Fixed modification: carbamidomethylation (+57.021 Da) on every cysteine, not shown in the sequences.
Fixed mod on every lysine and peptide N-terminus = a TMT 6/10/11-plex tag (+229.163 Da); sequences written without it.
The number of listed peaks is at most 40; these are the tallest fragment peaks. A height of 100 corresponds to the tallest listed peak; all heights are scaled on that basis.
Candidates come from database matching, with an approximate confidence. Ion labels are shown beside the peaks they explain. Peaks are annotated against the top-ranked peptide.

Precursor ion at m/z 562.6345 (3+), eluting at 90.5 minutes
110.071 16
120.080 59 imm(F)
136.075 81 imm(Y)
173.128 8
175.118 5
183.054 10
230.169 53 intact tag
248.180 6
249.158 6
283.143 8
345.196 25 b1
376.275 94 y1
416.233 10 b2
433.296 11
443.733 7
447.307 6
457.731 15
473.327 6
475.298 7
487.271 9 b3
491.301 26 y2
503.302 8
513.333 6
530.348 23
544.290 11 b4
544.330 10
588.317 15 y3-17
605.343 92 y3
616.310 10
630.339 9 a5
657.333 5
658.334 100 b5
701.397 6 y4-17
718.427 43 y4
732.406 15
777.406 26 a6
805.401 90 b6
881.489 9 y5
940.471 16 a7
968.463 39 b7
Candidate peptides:
* N[Deamidated]AAGNFYINDK (firm)
Modifications: deamidation on N1
Theoretical neutral mass: 1684.8826 Da
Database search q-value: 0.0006
Precursor neutral mass: 1684.882 Da

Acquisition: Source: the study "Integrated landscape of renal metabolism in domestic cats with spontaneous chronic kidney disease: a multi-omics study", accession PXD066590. Organism(s): Felis catus. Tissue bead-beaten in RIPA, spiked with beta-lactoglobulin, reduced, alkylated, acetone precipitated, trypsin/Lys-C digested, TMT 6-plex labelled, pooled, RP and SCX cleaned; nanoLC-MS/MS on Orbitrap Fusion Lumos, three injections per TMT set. Recorded for this sample: material: kidney cortex. Protease: trypsin. Recorded on Orbitrap Fusion Lumos.